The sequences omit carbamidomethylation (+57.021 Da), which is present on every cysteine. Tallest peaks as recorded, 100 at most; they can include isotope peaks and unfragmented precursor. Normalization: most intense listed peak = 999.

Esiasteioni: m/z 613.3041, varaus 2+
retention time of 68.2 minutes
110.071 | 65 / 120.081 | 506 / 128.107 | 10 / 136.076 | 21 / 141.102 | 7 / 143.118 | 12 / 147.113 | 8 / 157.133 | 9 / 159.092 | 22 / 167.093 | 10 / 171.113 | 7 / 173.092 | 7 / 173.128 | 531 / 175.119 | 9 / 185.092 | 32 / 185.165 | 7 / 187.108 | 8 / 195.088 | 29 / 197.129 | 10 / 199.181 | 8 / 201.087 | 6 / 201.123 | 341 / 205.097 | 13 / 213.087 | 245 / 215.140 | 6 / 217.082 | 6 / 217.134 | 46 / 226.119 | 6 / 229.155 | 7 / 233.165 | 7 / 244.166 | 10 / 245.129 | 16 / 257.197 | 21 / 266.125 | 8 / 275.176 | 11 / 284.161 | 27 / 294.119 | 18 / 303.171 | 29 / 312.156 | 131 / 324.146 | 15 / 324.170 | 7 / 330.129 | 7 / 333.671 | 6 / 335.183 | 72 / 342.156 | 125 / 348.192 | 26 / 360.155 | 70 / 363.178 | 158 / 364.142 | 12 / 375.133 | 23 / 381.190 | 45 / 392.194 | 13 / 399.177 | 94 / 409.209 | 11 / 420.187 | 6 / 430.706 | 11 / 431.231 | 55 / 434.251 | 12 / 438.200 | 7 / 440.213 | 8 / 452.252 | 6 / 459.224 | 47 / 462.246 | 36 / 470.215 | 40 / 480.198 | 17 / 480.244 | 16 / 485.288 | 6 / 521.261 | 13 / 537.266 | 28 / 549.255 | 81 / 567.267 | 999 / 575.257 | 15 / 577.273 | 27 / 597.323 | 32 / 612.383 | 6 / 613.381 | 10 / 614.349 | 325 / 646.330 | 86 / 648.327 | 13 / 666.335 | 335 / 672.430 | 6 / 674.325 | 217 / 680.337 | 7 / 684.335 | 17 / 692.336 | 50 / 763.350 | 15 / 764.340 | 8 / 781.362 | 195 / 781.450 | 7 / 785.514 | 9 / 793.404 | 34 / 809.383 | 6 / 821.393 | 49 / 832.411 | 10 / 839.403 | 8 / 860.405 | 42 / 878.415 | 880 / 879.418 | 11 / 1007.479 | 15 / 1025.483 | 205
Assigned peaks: 205.10 is y1 +W; 342.16 is y2 +H; 399.18 is y3 +G; 470.22 is y4 +A; 567.27 is y5 +P; 666.34 is y6 +V; 333.67 is y6²⁺; 781.36 is y7 +D; 878.42 is y8 +P; 1025.48 is y9 +F; 201.12 is b2 +SI; 348.19 is b3 +F; 324.15 is y2-H2O; 763.35 is y7-H2O; 860.41 is y8-H2O; 430.71 is y8-H2O²⁺; 1007.48 is y9-H2O; 173.13 is a2; 167.09 is internal GH-CO; 185.09 is internal PD-CO; 195.09 is internal GH; 197.13 is internal VP; 213.09 is internal PD; 217.13 is internal FP-CO; 226.12 is internal PAG; 245.13 is internal FP; 266.13 is internal AGH; 312.16 is internal PDV; 360.16 is internal FPD; 363.18 is internal PAGH; 409.21 is internal PDVP; 459.22 is internal FPDV; 480.24 is internal PDVPA; 537.27 is internal PDVPAG; 110.07 is immonium H; 120.08 is immonium F; 159.09 is immonium W; 879.42 is y8 M+1
Putative IDs:
1) SIFPDVPAGHW	0.99
Modified residues: none; Chemical formula: C59H80N14O15; Observed mass: 1224.594 Da; Peptide ends: one end was not made by the enzyme

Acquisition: Digestion of the proteins employed trypsin. The measurements were made on Orbitrap Exploris 480.